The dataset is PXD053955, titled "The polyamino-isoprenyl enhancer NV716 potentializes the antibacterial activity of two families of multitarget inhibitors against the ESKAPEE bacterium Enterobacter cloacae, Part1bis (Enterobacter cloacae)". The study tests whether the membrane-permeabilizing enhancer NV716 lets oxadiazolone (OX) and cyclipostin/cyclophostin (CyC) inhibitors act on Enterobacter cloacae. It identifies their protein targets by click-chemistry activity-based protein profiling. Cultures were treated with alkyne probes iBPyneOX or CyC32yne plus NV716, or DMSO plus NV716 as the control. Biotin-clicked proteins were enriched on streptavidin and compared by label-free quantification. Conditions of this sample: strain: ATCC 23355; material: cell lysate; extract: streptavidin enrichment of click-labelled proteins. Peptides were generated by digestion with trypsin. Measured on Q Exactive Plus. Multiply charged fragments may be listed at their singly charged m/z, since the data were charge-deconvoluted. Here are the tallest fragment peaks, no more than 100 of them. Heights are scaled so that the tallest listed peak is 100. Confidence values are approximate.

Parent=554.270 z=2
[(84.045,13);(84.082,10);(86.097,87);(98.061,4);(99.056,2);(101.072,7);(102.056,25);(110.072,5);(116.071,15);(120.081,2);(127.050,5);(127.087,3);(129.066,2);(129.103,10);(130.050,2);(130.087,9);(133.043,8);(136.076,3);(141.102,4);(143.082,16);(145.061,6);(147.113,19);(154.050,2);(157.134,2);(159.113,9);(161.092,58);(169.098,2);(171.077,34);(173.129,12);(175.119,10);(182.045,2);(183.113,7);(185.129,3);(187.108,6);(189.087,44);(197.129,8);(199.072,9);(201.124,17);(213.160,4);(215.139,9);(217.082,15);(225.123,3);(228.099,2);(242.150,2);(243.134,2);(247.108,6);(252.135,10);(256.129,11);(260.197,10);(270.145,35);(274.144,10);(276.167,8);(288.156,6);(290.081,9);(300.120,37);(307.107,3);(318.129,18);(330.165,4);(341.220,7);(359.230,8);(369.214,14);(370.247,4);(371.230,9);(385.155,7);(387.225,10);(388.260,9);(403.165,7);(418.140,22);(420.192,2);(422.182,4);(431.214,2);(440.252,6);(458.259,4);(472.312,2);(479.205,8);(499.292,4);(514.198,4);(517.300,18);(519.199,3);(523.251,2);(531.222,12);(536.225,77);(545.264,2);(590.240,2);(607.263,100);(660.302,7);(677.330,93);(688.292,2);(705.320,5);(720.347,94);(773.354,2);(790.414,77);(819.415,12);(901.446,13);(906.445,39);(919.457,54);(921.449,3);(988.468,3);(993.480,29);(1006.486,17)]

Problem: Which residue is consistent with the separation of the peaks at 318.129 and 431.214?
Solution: It works out to 113.085, which fits leucine or isoleucine (L/I) (residue mass 113.084).

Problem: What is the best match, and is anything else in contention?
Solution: TSEIC[Carbamidomethyl]EQLK 99%

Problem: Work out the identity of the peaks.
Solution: [(677.330, "y5"), (86.097, "imm L/I"), (790.414, "y6"), (161.092, "a2"), (919.457, "y7"), (189.087, "b2"), (300.120, "b3-H2O"), (171.077, "b2-H2O"), (102.056, "imm E"), (418.140, "int C[Carbamidomethyl]EQ"), (147.113, "y1"), (318.129, "b3"), (517.300, "y4"), (1006.486, "y8"), (217.082, "int SE"), (901.446, "y7-H2O"), (84.045, "imm E-H2O"), (531.222, "int IC[Carbamidomethyl]EQ"), (129.103, "y1-H2O"), (84.082, "imm K-NH3"), (260.197, "y2"), (215.139, "int EI-CO"), (130.087, "y1-NH3"), (290.081, "int C[Carbamidomethyl]E"), (388.260, "y3"), (371.230, "y3-NH3"), (199.072, "int SE-H2O"), (133.043, "imm C(cam)"), (101.072, "imm Q"), (403.165, "int EIC[Carbamidomethyl]"), (385.155, "int EIC[Carbamidomethyl]-H2O"), (660.302, "y5-NH3"), (499.292, "y4-H2O"), (370.247, "y3-H2O"), (330.165, "y5-H2O 2+"), (225.123, "int EI-H2O"), (545.264, "p-H2O 2+"), (243.134, "int EI"), (242.150, "int QL"), (431.214, "b4")]

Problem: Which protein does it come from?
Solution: Glycerol kinase (glpK, A0ABD0BJI0), residues 109 to 117.

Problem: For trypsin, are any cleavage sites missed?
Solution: Zero missed sites.

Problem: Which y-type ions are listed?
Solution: y1, y2, y3, y4, y5, y6, y7 and y8.

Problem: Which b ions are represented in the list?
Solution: b2, b3 and b4.